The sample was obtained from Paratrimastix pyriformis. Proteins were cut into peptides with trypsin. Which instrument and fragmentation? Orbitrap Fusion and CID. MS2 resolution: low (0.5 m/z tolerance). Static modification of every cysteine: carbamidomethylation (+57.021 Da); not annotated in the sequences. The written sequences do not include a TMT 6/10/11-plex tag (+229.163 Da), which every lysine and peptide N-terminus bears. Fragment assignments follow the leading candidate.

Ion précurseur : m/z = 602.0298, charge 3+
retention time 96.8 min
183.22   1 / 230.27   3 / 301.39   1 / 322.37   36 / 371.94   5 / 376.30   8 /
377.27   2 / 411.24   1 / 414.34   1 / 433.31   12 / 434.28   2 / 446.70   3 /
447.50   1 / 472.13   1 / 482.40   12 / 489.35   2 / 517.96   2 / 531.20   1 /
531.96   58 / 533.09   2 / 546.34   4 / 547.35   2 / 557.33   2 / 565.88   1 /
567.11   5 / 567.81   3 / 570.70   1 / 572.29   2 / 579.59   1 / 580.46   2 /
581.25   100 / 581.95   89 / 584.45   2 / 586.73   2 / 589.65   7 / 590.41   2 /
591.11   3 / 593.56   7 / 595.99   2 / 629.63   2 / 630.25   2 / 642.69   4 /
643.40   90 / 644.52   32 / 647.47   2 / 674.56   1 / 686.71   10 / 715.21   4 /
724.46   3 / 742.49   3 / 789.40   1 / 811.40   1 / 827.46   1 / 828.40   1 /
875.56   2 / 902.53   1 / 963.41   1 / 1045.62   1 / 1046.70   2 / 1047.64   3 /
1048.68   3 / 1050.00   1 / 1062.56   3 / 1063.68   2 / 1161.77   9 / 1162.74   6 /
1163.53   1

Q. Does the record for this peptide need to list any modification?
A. None.

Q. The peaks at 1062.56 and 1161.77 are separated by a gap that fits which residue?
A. The spacing comes out at 99.21. That corresponds to valine (V), residue mass 99.07.

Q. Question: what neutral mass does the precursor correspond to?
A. 1803.068 Da; that is (m/z − 1.00728) times 3.

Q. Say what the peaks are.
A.
| m/z | ion |
|---|---|
| 376.30 | y1 +K |
| 433.31 | y2 +G |
| 546.34 | y3 +L |
| 643.40 | y4 +P |
| 322.37 | y4++ |
| 742.49 | y5 +V |
| 371.94 | y5++ |
| 446.70 | b6++ |
| 482.40 | b7++ +A |
| 1062.56 | b8 +V |
| 531.96 | b8++ |
| 1161.77 | b9 +V |
| 581.25 | b9++ |
| 686.71 | b11++ +PL |
| 595.99 | precursor-H2O+++ |
| 377.27 | y1 isotope |
| 434.28 | y2 isotope |
| 547.35 | y3 isotope |
| 644.52 | y4 isotope |
| 1063.68 | b8 isotope |
| 1162.74 | b9 isotope |

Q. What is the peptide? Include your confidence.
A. HEIDPAAVVPLGK, probability 0.99